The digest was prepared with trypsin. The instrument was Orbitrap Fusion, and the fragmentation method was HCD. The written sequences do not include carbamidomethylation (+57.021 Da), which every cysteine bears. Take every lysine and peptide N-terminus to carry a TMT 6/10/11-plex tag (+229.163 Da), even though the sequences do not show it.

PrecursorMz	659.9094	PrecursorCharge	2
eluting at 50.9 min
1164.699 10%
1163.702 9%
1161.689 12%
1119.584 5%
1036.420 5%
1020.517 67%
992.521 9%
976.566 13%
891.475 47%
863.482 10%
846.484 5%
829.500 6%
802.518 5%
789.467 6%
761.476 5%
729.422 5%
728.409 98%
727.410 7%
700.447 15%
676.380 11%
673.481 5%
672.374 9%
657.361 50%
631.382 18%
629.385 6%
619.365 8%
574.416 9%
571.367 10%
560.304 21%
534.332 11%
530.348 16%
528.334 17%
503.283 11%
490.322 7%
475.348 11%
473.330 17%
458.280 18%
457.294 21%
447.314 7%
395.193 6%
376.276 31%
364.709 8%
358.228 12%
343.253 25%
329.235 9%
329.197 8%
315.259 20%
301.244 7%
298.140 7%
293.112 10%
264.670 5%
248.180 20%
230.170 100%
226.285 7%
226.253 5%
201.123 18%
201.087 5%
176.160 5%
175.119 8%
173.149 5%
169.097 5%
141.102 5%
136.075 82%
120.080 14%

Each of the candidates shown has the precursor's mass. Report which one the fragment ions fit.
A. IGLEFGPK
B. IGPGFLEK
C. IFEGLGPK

IFEGLGPK, listed as C.

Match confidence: firm, 99%
Explained peaks: 230.170 [intact tag], 376.276 [y1], 343.253 [b1], 315.259 [a1], 473.330 [y2], 530.348 [y3], 700.447 [y5], 120.080 [imm. F], 976.566 [y7], 676.380 [b4], 619.365 [b3], 490.322 [b2], 789.467 [b5], 829.500 [y6], 761.476 [a5], 846.484 [b6]